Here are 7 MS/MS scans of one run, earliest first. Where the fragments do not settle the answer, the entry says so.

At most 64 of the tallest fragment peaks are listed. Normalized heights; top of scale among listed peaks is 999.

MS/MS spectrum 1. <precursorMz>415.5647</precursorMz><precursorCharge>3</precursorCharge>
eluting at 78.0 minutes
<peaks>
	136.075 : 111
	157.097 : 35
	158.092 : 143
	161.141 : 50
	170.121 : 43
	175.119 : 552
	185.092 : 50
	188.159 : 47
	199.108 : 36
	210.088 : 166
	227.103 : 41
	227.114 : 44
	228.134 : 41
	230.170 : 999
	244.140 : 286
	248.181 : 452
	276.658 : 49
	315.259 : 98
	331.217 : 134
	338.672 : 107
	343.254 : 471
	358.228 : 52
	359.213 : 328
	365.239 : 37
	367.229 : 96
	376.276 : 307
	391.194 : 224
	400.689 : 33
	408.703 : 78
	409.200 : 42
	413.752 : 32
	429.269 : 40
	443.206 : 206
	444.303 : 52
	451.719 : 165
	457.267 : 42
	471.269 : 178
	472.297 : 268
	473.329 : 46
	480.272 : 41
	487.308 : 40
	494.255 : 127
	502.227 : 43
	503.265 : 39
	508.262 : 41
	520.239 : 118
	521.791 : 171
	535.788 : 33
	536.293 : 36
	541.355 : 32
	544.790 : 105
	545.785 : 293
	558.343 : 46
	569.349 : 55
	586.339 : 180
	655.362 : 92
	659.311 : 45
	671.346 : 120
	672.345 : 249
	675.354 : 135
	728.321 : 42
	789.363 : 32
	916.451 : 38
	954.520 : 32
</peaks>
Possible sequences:
#1 (tmt)-LPERESER, highly likely
Mass error: -0.1 ppm | Explained intensity: 42% | Bonds covered: 6 of 7
Fragment assignments:
175.119 y1 +R
391.194 y3 +SE
520.239 y4 +E
338.672 y5(2+) +R
451.719 y7(2+) +PE
343.254 b1 +(tmt)-L
569.349 b3 +PE
471.269 b6(2+) +RES
535.788 b7(2+) +E
158.092 y1-NH3
502.227 y4-H2O
659.311 y5-NH3
443.206 y7-NH3(2+)
315.259 a1
541.355 a3
728.321 int(PERESE)
230.170 whole tag
536.293 b7(2+) iso1

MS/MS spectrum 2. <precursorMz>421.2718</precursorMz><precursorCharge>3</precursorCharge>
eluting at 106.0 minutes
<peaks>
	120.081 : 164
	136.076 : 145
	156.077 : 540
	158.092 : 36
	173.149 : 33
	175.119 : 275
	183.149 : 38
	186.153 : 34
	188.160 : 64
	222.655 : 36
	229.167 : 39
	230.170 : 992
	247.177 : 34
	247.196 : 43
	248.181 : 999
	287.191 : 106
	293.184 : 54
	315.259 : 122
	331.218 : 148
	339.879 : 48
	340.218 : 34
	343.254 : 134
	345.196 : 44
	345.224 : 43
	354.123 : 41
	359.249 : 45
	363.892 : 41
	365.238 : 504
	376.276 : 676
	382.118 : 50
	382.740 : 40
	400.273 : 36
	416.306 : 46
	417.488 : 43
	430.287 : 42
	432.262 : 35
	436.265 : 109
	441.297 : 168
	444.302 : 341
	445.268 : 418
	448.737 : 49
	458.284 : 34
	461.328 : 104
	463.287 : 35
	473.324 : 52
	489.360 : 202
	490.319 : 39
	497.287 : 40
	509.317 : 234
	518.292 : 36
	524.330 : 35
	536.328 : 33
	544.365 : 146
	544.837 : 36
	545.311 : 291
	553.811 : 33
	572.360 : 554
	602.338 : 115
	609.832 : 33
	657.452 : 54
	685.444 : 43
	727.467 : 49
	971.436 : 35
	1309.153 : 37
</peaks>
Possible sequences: unknown

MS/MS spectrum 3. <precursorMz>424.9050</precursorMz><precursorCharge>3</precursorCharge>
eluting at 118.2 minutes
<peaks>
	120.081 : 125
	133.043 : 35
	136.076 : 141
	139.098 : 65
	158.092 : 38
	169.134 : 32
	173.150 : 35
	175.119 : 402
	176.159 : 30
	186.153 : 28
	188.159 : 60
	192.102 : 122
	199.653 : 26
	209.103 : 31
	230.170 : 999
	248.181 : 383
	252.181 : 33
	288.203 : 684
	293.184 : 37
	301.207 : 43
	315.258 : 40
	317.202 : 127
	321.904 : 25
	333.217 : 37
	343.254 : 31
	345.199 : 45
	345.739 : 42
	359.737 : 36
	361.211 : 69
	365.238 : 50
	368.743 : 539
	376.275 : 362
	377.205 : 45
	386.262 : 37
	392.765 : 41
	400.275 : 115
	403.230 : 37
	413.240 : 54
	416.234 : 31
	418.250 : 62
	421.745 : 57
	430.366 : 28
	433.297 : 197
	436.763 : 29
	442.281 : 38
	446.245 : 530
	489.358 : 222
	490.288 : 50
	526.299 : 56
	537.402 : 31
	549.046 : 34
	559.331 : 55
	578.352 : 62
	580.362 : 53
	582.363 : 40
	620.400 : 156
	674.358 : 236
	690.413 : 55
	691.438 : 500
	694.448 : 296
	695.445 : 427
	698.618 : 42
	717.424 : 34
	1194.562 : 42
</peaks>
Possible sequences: none found

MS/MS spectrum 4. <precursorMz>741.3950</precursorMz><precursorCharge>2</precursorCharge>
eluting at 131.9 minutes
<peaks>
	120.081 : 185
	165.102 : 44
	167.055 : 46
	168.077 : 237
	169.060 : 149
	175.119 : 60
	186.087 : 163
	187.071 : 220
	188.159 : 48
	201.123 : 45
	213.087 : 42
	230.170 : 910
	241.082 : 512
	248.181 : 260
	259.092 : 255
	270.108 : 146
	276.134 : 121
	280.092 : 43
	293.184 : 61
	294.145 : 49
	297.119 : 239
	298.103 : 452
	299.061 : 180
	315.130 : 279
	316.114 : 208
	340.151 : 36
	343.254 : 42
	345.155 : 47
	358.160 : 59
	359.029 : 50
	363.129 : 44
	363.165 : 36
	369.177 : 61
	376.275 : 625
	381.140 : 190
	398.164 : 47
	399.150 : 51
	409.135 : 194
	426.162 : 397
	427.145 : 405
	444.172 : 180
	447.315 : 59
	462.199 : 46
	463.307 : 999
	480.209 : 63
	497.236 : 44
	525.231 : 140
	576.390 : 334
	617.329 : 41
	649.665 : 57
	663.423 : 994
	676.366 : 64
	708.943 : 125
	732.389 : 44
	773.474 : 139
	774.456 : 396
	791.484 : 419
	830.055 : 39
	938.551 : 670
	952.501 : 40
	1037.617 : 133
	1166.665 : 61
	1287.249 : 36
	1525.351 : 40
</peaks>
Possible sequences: no reliable match

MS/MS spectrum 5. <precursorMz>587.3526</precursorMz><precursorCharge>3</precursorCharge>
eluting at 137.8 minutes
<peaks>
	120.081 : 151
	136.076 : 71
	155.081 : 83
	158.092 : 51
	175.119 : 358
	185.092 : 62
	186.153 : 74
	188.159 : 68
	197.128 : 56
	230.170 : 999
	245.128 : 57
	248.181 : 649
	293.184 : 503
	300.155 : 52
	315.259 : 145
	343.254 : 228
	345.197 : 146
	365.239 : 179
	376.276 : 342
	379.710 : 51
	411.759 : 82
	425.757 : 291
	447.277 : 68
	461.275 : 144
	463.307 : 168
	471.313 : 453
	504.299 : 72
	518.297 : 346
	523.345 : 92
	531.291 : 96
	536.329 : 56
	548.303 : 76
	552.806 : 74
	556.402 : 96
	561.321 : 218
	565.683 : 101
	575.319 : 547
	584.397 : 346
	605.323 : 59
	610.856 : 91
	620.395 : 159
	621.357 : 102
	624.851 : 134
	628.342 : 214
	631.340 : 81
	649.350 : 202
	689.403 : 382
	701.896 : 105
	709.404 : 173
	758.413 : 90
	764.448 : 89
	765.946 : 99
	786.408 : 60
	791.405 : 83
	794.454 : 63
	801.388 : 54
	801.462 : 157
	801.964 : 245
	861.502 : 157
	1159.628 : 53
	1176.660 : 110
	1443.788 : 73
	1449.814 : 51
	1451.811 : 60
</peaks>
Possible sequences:
#1 (tmt)-LQIPFSRPESK(tmt), more likely than not
Fragment assignments:
376.276 y1 +K(tmt)
463.307 y2 +S
689.403 y4 +PE
1176.660 y8
709.404 y10(2+) +QI
343.254 b1 +(tmt)-L
471.313 b2 +Q
584.397 b3 +I
536.329 b7(2+)
575.319 y3-NH3
1159.628 y8-NH3
315.259 a1
556.402 a3
120.081 imm F
230.170 whole tag

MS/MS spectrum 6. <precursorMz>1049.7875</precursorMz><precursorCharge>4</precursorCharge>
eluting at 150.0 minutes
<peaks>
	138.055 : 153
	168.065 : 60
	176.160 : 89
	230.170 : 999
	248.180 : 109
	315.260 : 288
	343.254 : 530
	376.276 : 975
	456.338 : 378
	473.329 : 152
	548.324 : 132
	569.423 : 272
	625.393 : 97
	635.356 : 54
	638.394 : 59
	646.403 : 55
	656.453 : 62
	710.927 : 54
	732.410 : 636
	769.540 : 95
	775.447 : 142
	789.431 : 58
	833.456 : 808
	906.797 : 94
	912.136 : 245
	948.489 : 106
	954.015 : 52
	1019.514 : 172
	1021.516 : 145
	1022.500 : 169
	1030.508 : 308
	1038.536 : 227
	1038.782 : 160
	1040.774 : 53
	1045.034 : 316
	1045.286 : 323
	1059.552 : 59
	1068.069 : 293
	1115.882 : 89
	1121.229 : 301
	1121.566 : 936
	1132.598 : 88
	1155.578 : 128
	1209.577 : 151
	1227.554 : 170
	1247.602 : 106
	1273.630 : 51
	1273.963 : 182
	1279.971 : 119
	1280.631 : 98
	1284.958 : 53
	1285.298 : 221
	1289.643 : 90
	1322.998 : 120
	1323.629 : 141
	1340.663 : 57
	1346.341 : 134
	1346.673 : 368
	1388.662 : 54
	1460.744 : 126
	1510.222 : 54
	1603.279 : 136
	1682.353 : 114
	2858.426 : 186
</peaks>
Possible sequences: unassigned

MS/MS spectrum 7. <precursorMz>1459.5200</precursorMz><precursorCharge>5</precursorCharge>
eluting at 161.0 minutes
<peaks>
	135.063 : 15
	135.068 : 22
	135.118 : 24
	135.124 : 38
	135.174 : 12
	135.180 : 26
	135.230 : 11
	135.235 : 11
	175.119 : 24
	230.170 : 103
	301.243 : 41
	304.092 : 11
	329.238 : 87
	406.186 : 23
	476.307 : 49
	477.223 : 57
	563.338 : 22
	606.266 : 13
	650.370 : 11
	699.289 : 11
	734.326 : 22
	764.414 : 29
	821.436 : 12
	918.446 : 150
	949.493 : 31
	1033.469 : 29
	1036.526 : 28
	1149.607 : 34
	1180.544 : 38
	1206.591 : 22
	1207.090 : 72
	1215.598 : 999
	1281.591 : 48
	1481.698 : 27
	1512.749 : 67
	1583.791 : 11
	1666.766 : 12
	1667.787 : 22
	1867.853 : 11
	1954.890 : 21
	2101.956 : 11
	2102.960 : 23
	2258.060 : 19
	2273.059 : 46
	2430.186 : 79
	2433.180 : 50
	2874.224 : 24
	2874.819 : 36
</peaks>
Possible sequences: no confident match

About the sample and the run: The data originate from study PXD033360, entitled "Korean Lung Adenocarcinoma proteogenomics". Taxonomy: Homo sapiens. Cryo-pulverized tissue lysed in 8 M urea, reduced, alkylated, LysC/trypsin digested, TMT 10-plex labelled, high-pH reversed-phase fractionated (24 fractions), nanoLC C18 50 cm, 180 min gradient, Q Exactive DDA HCD. Proteins were digested with trypsin. The instrument in this experiment was Q Exactive; ions were fragmented by HCD.